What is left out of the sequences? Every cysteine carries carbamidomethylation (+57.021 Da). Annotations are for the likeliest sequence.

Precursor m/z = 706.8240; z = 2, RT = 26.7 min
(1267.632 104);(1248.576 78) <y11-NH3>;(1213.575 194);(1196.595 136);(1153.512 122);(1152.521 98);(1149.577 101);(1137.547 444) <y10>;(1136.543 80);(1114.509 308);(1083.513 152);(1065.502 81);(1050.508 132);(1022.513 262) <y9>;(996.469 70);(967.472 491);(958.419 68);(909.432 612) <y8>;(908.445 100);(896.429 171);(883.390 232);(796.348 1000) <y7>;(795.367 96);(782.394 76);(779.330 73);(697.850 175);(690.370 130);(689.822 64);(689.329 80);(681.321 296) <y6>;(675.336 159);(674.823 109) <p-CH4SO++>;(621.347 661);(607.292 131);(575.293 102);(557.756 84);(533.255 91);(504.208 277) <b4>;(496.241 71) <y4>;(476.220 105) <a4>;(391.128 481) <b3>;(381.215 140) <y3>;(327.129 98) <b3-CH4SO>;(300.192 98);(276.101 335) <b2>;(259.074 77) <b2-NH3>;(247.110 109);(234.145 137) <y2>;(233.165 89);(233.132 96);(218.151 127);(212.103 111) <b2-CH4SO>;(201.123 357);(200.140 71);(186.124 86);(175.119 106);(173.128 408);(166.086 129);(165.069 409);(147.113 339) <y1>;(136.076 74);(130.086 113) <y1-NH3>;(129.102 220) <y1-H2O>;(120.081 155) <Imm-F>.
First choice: M[+15.9949]QDLLN[+0.9840]GQDFSK - secure
Elemental formula: C59H93N15O23S | Monoisotopic mass: 1411.6289 Da | Error: +3.2 ppm | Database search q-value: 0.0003 | Order taken from the database: M1-Q2, G7-Q8

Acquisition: The biological source of the sample is Scophthalmus maximus. Conditions of this sample: material: liver lipid droplets; time: 48 hours post-injection; treatment: PBS injection (control). For digestion, trypsin was used. Recorded with HCD fragmentation (instrument: Q Exactive HF).